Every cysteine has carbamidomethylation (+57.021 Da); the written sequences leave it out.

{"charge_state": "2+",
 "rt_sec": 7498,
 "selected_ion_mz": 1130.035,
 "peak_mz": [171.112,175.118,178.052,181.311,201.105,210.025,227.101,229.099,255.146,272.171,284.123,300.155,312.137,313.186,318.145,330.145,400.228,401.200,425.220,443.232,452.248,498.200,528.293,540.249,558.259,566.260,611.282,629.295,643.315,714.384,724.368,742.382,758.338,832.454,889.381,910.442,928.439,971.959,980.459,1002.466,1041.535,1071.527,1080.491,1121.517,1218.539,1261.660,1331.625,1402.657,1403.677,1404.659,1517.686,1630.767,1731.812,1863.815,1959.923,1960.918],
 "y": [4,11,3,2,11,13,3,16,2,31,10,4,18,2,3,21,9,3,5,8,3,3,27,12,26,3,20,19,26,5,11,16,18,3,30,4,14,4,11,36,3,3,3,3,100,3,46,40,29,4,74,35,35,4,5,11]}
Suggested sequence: IGEPMTLDALSELMDDQQPR [99%]
Modified residues: none | Elemental formula: C94H155N25O35S2 | Theoretical neutral mass: 2258.0559 Da | Share of listed intensity explained: 80% | Cleavages seen: 15 of 19 | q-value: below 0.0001 | From protein: Nucleoid-associated protein PA3849 (PA3849, Q9HXF7) | Organism: Pseudomonas aeruginosa | Precursor neutral mass: 2258.055 Da
Peak assignments:
1218.539  y10
1517.686  y13
1331.625  y11
1402.657  y12
1002.466  y8
1630.767  y14
272.171  y2
889.381  y7
528.293  y4
643.315  y5
558.259  internal-PMTLD
611.282  b6-H2O
629.295  b6
758.338  y6
229.099  internal-PM
742.382  b7
928.439  b9
175.118  y1
1960.918  y17 isotope
724.368  b7-H2O
980.459  y17 2+
201.105  internal-PM-CO
284.123  internal-GEP
400.228  y3
443.232  internal-PMTL
714.384  a7
1959.923  y17
171.112  b2
300.155  b3
910.442  b9-H2O
227.101  internal-EP
1041.535  b10
1121.517  precursor-NH3 2+
401.200  internal-TLDA
255.146  y2-NH3

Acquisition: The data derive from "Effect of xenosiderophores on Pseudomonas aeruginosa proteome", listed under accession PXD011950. Organism(s): Pseudomonas aeruginosa PAO1. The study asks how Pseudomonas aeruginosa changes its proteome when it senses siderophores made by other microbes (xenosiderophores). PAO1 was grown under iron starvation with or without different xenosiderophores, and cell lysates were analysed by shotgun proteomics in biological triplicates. Peptides were generated by digestion with trypsin. Acquired on Q Exactive.